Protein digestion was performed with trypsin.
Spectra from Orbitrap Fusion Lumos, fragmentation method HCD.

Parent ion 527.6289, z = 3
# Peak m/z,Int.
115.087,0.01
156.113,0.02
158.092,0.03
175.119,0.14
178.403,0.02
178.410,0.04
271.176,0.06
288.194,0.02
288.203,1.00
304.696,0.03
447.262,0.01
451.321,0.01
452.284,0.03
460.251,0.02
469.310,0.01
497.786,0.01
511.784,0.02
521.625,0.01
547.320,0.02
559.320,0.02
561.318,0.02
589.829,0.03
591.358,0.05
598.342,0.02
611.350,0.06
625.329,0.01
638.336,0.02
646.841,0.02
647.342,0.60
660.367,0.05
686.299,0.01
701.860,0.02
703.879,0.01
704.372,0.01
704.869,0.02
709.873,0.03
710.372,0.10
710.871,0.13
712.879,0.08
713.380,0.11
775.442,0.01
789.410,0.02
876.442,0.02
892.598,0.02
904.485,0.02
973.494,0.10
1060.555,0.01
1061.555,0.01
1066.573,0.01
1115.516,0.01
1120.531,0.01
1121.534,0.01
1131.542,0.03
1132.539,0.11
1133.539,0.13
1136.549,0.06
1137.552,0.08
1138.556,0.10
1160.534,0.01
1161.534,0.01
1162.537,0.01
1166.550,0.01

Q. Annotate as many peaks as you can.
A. y1-NH3 (158.09) | y1 (175.12) | y2-NH3 (271.18) | y2 (288.20) | b2++ (304.70) | b1 (452.28) | y4 (460.25) | b6++ (511.78) | p-H2O+++ (521.63) | y5 (559.32) | b7++ (561.32) | b8++ (589.83) | b2-NH3 (591.36) | b9-H2O++ (638.34) | b9++ (647.34) | y6 (660.37) | b10++ (703.88) | b4-NH3 (775.44) | y7 (789.41) | y8 (876.44) | b5-NH3 (904.49) | y9 (973.49)

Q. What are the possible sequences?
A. [+304.2071]-FRPSETVGDLR [0.99]

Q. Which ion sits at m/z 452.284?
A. m/z 452.284 represents b1, namely the first residue (F), charge 1+.

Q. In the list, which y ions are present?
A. y1, y2, y4, y5, y6, y7, y8 and y9.